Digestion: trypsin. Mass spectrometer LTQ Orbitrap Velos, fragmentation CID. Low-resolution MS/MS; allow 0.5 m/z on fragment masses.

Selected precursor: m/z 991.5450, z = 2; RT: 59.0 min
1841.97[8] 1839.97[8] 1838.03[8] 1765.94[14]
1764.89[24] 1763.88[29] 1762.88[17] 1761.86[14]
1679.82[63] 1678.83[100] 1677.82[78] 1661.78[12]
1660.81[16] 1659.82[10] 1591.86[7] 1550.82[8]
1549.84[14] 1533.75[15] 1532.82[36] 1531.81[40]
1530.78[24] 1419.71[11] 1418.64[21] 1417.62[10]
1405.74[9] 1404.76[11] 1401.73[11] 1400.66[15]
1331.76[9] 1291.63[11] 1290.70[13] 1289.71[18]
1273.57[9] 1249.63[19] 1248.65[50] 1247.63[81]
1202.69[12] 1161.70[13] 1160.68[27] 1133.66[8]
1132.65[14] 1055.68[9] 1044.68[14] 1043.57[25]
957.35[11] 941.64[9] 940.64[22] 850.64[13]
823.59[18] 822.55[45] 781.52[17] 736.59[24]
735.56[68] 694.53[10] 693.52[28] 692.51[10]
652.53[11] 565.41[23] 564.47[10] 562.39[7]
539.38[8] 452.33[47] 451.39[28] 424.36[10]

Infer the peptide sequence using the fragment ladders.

Given a precursor m/z of 991.5450 and a charge of 2+, the neutral mass equals 1981.075 Da.

From the C-terminus, the y series, with water plus one proton (19.018) as its origin:
y1 451.39: +432.37 = K(+304.21)
y2 564.47: +113.08 = L/I
y4 735.56: +171.09 = a mass that would fit G + N
y5 850.64: +115.08 = D
y7 1160.68: +310.04 = a mass that would fit F + Y, or M(+15.99) + Y
y8 1289.71: +129.03 = E
y10 1530.78: +241.07 = a mass that would fit L/I + Q
Step from the last y ion to MH+: 451.30 = F with the terminal +304.21

b ladder from the N-terminus, baseline proton = 1.007:
b1 452.33: +451.32 = F with the terminal +304.21
b2 565.41: +113.08 = L/I
b3 693.52: +128.11 = Q
b4 822.55: +129.03 = E
b6 1132.65: +310.10 = a mass that would fit F + Y, or M(+15.99) + Y
b7 1247.63: +114.98 = D
b9 1418.64: +171.01 = a mass that would fit G + N
b10 1531.81: +113.17 = L/I
From: last b ion; to: whole peptide (MH+ - H2O); difference: 432.26 = K(+304.21)

Sequence with mass gaps: [+304.2054]-FLQE(310.10 Da)D(171.01 Da)LK[+304.2054]. Leu and Ile weigh the same, so both are written L.

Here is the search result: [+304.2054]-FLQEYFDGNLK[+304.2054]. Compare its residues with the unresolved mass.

YF accounts for the 310.10 gap (calc. 310.132).
GN accounts for the 171.01 gap (calc. 171.064).
The peptide's calculated mass is 1981.077 Da.

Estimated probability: 99%
Peak annotations:
ion	m/z
b7	1247.63
y4	735.56
b7 iso1	1248.65
b1	452.33
b4	822.55
b10	1531.81
b10 iso1	1532.82
y1	451.39
b3	693.52
y7	1160.68
y10	1530.78
y4 iso1	736.59
b2	565.41
b9	1418.64
b4 iso1	823.59
y8	1289.71
b9-H2O or y9-NH3	1400.66
b6	1132.65
y7 iso1	1161.70
y5	850.64
y8 iso1	1290.70
b9 iso1	1419.71
b3 iso1	694.53
y2	564.47
a1	424.36
b6 iso1	1133.66